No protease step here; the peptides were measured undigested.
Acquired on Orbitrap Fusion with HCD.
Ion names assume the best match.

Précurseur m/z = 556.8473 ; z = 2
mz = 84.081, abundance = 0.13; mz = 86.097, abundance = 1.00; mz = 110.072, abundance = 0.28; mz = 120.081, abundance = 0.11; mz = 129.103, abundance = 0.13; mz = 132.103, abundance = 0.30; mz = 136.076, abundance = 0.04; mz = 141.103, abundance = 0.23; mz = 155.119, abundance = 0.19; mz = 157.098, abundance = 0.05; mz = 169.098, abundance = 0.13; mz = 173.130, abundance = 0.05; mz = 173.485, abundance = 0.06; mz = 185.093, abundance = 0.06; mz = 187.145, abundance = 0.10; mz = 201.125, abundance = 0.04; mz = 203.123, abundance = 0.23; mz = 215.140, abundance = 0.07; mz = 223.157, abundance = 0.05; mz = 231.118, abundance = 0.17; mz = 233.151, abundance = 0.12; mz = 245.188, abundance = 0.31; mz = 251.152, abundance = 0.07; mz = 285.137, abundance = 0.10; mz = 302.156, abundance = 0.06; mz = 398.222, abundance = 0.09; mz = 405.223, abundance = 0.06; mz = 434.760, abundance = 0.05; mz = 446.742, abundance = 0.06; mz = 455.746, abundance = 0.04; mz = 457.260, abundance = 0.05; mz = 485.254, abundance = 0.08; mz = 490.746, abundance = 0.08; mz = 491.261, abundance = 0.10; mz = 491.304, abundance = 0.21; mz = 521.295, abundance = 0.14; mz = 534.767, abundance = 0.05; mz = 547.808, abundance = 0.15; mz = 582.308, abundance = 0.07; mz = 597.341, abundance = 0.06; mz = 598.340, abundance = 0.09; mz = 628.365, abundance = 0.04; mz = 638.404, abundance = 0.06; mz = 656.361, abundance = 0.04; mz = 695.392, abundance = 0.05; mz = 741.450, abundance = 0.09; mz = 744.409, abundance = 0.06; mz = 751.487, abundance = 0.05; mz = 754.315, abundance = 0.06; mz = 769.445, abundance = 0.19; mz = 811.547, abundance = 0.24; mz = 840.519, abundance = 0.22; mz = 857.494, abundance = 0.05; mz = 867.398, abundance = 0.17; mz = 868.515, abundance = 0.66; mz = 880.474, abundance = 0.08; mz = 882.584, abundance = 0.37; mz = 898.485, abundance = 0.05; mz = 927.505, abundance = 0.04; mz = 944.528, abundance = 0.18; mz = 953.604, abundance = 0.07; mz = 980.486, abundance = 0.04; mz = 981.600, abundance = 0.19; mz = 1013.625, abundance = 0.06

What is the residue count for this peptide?
10 amino acid residues.

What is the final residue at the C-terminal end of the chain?
Leucine or isoleucine, symbol L/I.

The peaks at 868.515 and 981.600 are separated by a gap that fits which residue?
With a residue mass of 113.084, leucine or isoleucine (L/I) matches the gap of 113.085.

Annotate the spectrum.
y1 at 132.103, y2 at 245.188, y7 at 811.547, y8 at 882.584, y9 at 1013.625, b2 at 231.118, b3 at 302.156, b6 at 656.361, b8 at 868.515, b8++ at 434.760, b9 at 981.600, b9++ at 491.304, a2 at 203.123, a6 at 628.365, a8 at 840.519, a9 at 953.604, int. TV-CO at 173.130, int. TV at 201.125, L/I immonium at 86.097

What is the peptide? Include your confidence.
VMAPRTVLLL
Match confidence: probable
Further peaks fit a co-eluting peptide: APSLFHLNTL [z=2] - b2 at 169.098, y2 at 233.151, y5 at 597.341, y6 at 744.409, y7 at 857.494, b8 at 880.474, y8 at 944.528